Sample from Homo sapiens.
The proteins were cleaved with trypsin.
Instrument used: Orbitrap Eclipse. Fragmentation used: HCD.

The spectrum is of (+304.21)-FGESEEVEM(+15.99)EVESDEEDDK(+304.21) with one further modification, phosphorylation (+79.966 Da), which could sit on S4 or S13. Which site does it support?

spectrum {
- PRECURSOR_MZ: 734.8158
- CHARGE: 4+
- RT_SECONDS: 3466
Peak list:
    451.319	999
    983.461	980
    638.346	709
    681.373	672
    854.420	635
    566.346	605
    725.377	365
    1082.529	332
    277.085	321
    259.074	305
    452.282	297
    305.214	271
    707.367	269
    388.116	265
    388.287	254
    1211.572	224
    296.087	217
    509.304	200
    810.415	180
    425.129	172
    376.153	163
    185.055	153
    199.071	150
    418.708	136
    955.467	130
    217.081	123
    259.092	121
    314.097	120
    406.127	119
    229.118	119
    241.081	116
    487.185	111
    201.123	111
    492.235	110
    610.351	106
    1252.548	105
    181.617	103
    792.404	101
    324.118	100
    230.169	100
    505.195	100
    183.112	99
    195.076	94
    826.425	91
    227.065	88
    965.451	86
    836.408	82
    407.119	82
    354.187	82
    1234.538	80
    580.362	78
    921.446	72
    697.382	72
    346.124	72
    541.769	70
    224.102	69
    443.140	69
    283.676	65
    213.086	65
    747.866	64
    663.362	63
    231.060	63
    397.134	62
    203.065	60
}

Fits S13, not S4: b4 at 725.377, b5 at 854.420 and b6 at 983.461. Result: site S13, (+304.21)-FGESEEVEM(+15.99)EVES(+79.97)DEEDDK(+304.21).

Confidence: 0.99
Assigned peaks: 199.071 is internal-ES-H2O, 201.123 is internal-EV-CO, 203.065 is internal-DD-CO, 217.081 is internal-ES, 229.118 is internal-EV, 231.060 is internal-DD, 241.081 is internal-EE-H2O, 259.074 is internal-EM(+15.99)-H2O, 259.092 is internal-EE, 277.085 is internal-EM(+15.99), 283.676 is y2 2+, 305.214 is tag ion, 346.124 is internal-ESE, 376.153 is internal-VEM(+15.99), 388.116 is internal-EM(+15.99)E-H2O, 406.127 is internal-EM(+15.99)E, 451.319 is y1, 452.282 is b1, 505.195 is internal-EVEM(+15.99), 509.304 is b2, 566.346 is y2, 610.351 is a3, 638.346 is b3, 663.362 is y3-H2O, 681.373 is y3, 697.382 is a4, 707.367 is b4-H2O, 725.377 is b4, 792.404 is y4-H2O, 810.415 is y4, 826.425 is a5, 836.408 is b5-H2O, 854.420 is b5, 921.446 is y5-H2O, 955.467 is a6, 965.451 is b6-H2O, 983.461 is b6, 1082.529 is b7, 1211.572 is b8, 1252.548 is y8-H3PO4